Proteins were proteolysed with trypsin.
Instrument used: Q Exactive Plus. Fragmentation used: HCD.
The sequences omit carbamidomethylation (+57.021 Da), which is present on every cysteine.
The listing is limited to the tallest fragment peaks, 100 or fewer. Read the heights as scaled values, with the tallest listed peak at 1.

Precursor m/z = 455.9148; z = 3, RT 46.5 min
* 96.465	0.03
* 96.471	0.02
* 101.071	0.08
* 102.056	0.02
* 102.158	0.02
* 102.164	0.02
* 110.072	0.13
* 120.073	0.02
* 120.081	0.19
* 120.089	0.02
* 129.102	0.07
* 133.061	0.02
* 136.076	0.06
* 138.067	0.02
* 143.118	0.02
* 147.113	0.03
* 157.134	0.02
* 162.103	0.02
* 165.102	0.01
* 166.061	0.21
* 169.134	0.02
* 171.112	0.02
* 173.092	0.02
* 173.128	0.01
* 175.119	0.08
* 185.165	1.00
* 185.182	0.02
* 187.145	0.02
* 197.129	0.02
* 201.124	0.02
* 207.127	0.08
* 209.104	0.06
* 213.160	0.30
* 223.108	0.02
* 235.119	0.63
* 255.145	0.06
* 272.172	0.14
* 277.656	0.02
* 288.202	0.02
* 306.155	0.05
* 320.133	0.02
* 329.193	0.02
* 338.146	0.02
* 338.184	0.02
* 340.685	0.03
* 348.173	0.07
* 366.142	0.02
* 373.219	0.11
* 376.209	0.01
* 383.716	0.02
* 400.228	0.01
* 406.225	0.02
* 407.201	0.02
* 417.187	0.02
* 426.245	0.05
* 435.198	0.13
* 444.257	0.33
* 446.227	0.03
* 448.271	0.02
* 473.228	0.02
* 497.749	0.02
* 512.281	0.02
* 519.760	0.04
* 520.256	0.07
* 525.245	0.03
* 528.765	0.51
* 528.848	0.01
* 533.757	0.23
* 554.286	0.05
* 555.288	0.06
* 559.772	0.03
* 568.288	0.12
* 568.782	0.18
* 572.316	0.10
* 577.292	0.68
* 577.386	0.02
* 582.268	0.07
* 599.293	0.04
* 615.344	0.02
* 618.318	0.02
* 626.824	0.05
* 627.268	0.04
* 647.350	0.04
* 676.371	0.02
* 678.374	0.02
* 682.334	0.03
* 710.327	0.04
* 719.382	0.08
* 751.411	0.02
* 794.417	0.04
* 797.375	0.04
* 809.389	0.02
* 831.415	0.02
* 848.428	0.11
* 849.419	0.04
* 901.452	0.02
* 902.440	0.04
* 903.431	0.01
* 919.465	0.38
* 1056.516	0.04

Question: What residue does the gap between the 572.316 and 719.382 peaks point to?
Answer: The observed gap, 147.066, agrees with the residue mass of phenylalanine (F), 147.068.

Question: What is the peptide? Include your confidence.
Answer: IVPHAEFQATPR
Confidence: firm, 99%

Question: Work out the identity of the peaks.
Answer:
  101.071 immonium Q
  102.056 immonium E
  110.072 immonium H
  120.081 immonium F
  169.134 int. VP-CO
  173.092 int. AT
  175.119 y1
  185.165 a2
  197.129 int. VP
  209.104 int. HA
  213.160 b2
  235.119 int. PH
  255.145 y2-NH3
  272.172 y2
  277.656 y5-H2O^2
  306.155 int. PHA
  320.133 int. HAE-H2O
  338.146 int. HAE
  373.219 y3
  426.245 y4-H2O
  435.198 int. PHAE
  444.257 y4
  519.760 y9-H2O^2
  520.256 y9-NH3^2
  528.765 y9^2
  555.288 y5-NH3
  568.288 y10-H2O^2
  568.782 y10-NH3^2
  572.316 y5
  577.292 y10^2
  582.268 int. PHAEF
  618.318 y11-NH3^2
  626.824 y11^2
  647.350 b6
  710.327 int. PHAEFQ
  719.382 y6
  794.417 b7
  848.428 y7
  901.452 y8-H2O
  902.440 y8-NH3
  919.465 y8
  1056.516 y9

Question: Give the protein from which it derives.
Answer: Ile-2 (WBGene00098765, A0A454XRA0, Pristionchus pacificus), residues 283 to 294.

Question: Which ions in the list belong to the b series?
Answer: b2, b6 and b7.